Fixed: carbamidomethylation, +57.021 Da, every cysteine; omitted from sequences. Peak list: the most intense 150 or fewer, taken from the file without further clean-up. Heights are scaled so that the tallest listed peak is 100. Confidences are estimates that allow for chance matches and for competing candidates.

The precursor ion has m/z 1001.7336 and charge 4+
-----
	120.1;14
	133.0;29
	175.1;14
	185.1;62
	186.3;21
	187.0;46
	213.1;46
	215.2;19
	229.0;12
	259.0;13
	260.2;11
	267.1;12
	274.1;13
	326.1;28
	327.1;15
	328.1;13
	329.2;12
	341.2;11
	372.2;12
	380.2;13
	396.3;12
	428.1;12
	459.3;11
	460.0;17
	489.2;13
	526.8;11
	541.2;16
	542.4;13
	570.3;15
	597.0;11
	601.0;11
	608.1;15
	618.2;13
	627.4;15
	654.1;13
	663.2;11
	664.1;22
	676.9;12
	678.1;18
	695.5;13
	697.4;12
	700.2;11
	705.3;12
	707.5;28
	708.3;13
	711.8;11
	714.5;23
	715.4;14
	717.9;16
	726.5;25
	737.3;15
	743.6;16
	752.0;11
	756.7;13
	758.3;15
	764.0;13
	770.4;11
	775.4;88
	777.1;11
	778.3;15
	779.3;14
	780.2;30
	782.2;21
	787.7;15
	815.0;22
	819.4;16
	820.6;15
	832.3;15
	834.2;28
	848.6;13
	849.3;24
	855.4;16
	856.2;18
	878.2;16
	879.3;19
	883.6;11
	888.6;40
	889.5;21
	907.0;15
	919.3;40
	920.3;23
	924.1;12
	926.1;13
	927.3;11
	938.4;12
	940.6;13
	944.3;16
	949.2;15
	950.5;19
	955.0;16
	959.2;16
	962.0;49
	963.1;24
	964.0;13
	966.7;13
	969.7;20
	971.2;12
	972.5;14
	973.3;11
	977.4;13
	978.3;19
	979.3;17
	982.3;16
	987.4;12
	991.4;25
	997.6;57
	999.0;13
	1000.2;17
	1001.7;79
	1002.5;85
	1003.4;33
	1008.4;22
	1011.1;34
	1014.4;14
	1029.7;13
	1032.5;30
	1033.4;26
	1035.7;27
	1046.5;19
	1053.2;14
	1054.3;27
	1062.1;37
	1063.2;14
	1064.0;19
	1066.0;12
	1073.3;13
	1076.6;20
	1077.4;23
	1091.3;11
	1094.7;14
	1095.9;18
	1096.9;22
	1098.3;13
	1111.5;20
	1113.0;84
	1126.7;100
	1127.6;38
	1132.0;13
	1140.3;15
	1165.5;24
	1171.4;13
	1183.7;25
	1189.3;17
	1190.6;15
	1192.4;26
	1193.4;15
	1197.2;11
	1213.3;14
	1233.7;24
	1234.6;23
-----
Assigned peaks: 185.1 (a2); 213.1 (b2); 326.1 (b3); 396.3 (b7(2+)); 489.2 (y4); 618.2 (y5); 676.9 (b12(2+)); 778.3 (y6); 849.3 (y7); 888.6 (y15(2+)); 919.3 (b9); 920.3 (b9 13C); 962.0 (y16(2+)); 977.4 (y8); 1032.5 (b10); 1062.1 (y18(2+)); 1126.7 (y19(2+)); 1233.7 (y21(2+))
Suggested sequence: VILLTNHGALCCGETIEEAFFAACHIVQACETQLK - 99%
Molecular formula: C173H275N47O54S4
Matched intensity: 19%
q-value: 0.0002
Precursor neutral mass: 4002.905 Da
Residues whose order the peaks leave open: V1-I2, L4-H7, G8-A9, G13-E14, T15-I16, E18-A19, F21-V27, T32-K35

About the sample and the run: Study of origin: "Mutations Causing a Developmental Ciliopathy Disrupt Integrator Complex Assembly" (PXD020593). Species in the dataset: Drosophila melanogaster and Homo sapiens. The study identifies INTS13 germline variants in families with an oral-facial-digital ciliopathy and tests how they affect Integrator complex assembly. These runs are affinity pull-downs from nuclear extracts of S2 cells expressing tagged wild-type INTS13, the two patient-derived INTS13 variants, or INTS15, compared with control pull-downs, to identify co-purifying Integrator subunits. Enzymatic digestion was performed using trypsin. Acquisition was done on Orbitrap Fusion. Fragment masses are of low resolution, good to about 0.5 m/z.